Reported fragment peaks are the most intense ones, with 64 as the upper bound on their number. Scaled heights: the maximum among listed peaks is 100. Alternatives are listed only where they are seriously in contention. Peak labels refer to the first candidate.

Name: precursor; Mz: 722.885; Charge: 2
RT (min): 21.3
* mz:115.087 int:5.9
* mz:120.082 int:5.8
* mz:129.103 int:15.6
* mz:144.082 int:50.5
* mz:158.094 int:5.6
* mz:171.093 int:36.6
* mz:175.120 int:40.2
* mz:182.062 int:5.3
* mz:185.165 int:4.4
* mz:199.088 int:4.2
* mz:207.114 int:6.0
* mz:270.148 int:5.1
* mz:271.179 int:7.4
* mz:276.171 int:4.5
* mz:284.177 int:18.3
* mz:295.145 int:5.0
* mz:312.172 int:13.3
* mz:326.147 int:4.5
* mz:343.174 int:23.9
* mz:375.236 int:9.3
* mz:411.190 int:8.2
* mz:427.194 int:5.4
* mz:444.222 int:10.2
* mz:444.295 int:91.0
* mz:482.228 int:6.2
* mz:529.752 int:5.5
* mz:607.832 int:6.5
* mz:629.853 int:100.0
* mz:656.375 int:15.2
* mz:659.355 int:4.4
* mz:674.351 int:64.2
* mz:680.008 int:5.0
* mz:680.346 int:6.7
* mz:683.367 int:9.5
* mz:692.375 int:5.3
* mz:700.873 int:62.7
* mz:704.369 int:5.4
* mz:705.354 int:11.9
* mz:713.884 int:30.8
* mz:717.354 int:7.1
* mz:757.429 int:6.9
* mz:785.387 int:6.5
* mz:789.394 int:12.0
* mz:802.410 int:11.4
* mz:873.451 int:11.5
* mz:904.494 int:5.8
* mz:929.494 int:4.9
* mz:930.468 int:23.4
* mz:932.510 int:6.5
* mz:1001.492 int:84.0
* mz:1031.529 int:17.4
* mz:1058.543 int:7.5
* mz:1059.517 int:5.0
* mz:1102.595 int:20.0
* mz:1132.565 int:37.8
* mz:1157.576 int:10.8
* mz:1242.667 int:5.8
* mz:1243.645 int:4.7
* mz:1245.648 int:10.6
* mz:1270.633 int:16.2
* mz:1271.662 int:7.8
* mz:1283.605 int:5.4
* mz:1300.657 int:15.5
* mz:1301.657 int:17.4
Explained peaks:
mz,ion
175.120,y1
444.295,y4
656.375,y6
757.429,y7
904.494,y8
1102.595,y10
629.853,y11^2+
343.174,b3
444.222,b4
789.394,b7
529.752,b10^2+
158.094,y1-17
271.179,y2-17
326.147,b3-17
427.194,b4-17
713.884,parent-18^2+
120.082,immonium F
Best candidate: ADRTPFTPDGVLR
Estimated confidence: 0.99
Elemental formula: C63H101N19O20
Explained intensity: 36%
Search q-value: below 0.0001
Species: Acididesulfobacillus acetoxydans
Measured neutral mass: 1443.755 Da
Residues whose order the peaks leave open: A1-D2, P8-D9, V11-L12

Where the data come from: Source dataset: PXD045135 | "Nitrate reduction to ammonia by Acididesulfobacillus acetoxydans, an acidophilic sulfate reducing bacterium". This sample is of Acididesulfobacillus acetoxydans origin. Recorded for this sample: strain: DSM 29876; material: cells; medium: anoxic basal medium with glycerol and yeast extract; time: mid-exponential phase; treatment: nitrate as electron acceptor (20 mM nitrate). Digestion was done with trypsin. Acquisition: HCD on Orbitrap Exploris 480.